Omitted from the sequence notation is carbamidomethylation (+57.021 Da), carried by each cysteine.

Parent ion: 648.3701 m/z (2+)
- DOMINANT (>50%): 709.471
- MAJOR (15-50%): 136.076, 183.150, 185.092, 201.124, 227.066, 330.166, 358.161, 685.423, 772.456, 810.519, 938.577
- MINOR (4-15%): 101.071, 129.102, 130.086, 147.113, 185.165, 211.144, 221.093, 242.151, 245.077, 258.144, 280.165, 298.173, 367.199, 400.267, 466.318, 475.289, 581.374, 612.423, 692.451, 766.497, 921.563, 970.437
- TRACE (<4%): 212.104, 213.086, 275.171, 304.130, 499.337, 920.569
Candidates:
#1 (+42.01)-SDLQTPLVRPK (0.99)
Modified residues: acetylation on the N-terminus
Formula: C57H98N16O18
Calculated mass: 1294.7245 Da
Error: +0.9 ppm
Share of listed intensity explained: 60%
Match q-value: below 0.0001
Protein: Delta(24)-sterol reductase (DIM, Q39085)
Residues: 2-12
Neutral mass: 1294.726 Da
Annotated peaks: immonium Q at 101.071, y1-H2O+ at 129.102, y1-NH3+ at 130.086, y1+ at 147.113, internal PL-CO at 183.150, internal PL at 211.144, b2-H2O+ at 227.066, internal LQ at 242.151, b2+ at 245.077, a3+ at 330.166, b3+ at 358.161, y3+ at 400.267, y4+ at 499.337, y5+ at 612.423, y6-NH3+ at 692.451, y6+ at 709.471, y7+ at 810.519, y8-H2O+ at 920.569, y8+ at 938.577

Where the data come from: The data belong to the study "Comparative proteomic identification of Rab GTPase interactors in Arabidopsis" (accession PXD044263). Derived from Arabidopsis thaliana. Experimental condition: strain: Col-0; material: roots; treatment: naphthyl acetic acid; dose: 5 µM; time: 3 days after treatment (17 days growth); medium: 0.3x Murashige and Skoog, 1% sucrose, liquid; extract: anti-GFP co-immunoprecipitation of crosslinked microsomes. Digested with trypsin. The mass spectrometer was Q Exactive.